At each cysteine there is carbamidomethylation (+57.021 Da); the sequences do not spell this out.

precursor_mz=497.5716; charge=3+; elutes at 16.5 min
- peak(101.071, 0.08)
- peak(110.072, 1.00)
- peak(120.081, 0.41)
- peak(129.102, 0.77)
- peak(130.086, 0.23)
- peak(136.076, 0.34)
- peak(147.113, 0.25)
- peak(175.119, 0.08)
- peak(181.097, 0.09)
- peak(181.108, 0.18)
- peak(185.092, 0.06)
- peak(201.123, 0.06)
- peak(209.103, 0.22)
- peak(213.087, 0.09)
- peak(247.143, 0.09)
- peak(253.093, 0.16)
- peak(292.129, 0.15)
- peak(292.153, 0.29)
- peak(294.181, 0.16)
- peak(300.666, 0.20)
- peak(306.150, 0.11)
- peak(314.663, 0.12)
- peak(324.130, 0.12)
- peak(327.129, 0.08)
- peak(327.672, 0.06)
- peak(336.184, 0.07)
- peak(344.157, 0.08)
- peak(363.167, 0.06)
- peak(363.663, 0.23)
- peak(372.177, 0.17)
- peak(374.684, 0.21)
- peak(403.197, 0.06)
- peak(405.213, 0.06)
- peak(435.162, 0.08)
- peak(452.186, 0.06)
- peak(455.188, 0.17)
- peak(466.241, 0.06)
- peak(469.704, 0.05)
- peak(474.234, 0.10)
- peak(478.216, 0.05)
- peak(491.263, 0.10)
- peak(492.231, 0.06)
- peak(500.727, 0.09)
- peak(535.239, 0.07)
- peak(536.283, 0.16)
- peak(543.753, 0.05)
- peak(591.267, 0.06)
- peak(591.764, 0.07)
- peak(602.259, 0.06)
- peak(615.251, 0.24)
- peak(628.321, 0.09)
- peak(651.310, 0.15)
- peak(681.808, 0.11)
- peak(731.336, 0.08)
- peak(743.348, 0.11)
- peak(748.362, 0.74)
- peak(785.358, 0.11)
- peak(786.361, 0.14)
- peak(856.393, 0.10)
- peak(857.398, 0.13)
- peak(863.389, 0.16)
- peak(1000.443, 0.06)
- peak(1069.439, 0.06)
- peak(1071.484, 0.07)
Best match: KYQAHDPDNQFK
ID confidence: 0.99
Other candidates: none found
PTMs: none; Molecular formula: C66H95N19O21; Monoisotopic mass: 1489.6950 Da; Mass error: -1.4 ppm; Share of listed intensity explained: 79%; Cleavages seen: 10 of 11; Stretches of unproven order: Y2-Q3
Peaks accounted for:
101.071 immonium Q
110.072 immonium H
120.081 immonium F
129.102 y1-H2O
130.086 y1-NH3
136.076 immonium Y
147.113 y1
181.108 internal AH-CO
185.092 internal DP-CO
209.103 internal AH
213.087 internal DP
253.093 internal HD
292.129 internal YQ
294.181 y2
306.150 b5-NH3 2+
314.663 b5 2+
324.130 internal AHD
327.129 internal PDN
363.167 b6-H2O 2+
363.663 b6-NH3 2+
372.177 b6 2+
374.684 y6 2+
403.197 b3-NH3
405.213 y3-NH3
452.186 internal QAHD
455.188 internal PDNQ
469.704 b8-NH3 2+
474.234 b4-NH3
478.216 b8 2+
491.263 b4
500.727 y8 2+
535.239 b9 2+
536.283 y4
591.267 y10-H2O 2+
591.764 y10-NH3 2+
602.259 internal PDNQF
628.321 b5
651.310 y5
681.808 y11 2+
731.336 y6-NH3
743.348 b6
748.362 y6
863.389 y7
1000.443 y8
1071.484 y9

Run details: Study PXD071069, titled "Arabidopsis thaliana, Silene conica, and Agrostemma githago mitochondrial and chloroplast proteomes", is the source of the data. Recorded for this sample: organism: Arabidopsis thaliana; strain: Col-0; material: purified chloroplasts from rosette leaves; time: about 9 weeks after sowing; medium: potting mix, short day (10 h light); extract: PreOmics iST lysis, S-trap tryptic digest. Digestion was done with trypsin. MS instrument: Q Exactive HF | fragmentation: HCD.